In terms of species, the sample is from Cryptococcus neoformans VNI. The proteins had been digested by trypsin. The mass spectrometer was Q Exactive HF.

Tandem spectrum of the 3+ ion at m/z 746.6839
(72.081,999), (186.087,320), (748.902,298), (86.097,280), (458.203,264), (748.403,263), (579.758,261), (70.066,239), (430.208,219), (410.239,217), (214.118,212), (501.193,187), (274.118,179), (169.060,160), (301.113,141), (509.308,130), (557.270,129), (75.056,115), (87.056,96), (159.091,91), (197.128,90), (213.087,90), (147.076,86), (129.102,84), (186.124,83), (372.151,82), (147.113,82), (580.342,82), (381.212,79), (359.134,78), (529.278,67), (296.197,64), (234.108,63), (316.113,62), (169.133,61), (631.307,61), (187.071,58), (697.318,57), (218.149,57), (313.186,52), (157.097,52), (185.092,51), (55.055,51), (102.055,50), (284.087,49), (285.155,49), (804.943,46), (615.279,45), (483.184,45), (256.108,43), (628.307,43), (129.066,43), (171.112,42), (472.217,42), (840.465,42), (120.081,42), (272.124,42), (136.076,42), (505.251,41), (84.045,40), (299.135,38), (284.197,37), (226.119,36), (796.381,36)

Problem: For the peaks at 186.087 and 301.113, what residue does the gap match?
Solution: Here the gap is 115.026, a match for aspartate (D) with its residue mass of 115.027.

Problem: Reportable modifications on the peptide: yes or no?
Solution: No modifications to list.

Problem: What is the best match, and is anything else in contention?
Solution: GQDAEPVVNVAPDWESYSFK 0.99

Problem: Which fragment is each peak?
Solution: 70.066 immonium P, 72.081 immonium V, 84.045 immonium E-18, 87.056 immonium N, 102.055 immonium E, 120.081 immonium F, 129.102 y1-18, 136.076 immonium Y, 147.113 y1, 159.091 immonium W, 169.060 b2-17, 169.133 internal PV-28, 171.112 internal VA, 185.092 internal PD-28, 186.087 b2, 186.124 internal VN-28, 187.071 internal DA, 197.128 internal PV, 213.087 internal PD, 214.118 internal VN, 284.087 b3-17, 285.155 internal NVA, 296.197 internal PVV, 301.113 b3, 313.186 internal VVN, 316.113 internal DAE, 372.151 b4, 381.212 y3, 410.239 internal PVVN, 483.184 b5-18, 501.193 b5, 509.308 internal PVVNV, 579.758 y9^2, 580.342 internal PVVNVA, 615.279 y10^2, 631.307 y5, 697.318 b7, 796.381 b8
Further peaks fit a co-eluting peptide: VGDWVALPGAGGGLGHLAVQYAK [z=3] - 157.097 b2, 218.149 y2, 272.124 b3, 458.203 b4, 557.270 b5, 628.307 b6